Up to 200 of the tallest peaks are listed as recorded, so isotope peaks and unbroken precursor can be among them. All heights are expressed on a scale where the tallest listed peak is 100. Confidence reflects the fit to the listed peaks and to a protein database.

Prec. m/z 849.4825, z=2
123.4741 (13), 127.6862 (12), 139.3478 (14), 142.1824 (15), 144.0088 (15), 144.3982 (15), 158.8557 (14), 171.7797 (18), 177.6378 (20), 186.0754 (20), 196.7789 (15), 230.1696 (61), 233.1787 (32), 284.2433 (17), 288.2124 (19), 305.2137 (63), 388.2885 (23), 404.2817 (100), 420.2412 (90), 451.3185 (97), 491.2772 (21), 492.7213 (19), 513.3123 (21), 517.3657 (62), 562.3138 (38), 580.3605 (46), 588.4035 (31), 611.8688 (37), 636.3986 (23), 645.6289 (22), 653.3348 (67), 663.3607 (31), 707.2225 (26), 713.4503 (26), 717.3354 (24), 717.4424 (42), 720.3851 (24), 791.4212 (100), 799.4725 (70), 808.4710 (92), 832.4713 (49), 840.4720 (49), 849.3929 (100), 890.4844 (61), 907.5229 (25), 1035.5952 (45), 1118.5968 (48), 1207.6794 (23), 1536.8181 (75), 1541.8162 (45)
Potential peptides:
1) [+304.2071]-DAATGAVK[+100.0160]EK[+304.2071] | probable
Formula: C61[13C]14H126N14[15N]4O25
Monoisotopic mass: 1696.9493 Da
Precursor error: +0.7 ppm
Share of listed intensity explained: 41%
Backbone bonds with an ion: 9 of 9
Protein match: Very long-chain specific acyl-CoA dehydrogenase, mitochondrial (Acadvl, P50544)
Location: 270-279
Taxon: Mus musculus
Neutral mass: 1696.950 Da
Ion assignments:
305.2137,tag ion
420.2412,b1
451.3185,y1
491.2772,b2
562.3138,b3
580.3605,y2
663.3607,b4
720.3851,b5
791.4212,b6
808.4710,y3
840.4720,parent-H2O++
890.4844,b7
1035.5952,y6
1118.5968,b8
1207.6794,y8

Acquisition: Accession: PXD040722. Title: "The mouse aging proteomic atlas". Sample organism: Mus musculus. The sample: strain: C57BL/6J; genotype: wild type; mixed in run: ages 6, 15, 24 and 30 months. The proteins underwent trypsin digestion. The peptides were measured on Orbitrap Fusion Lumos.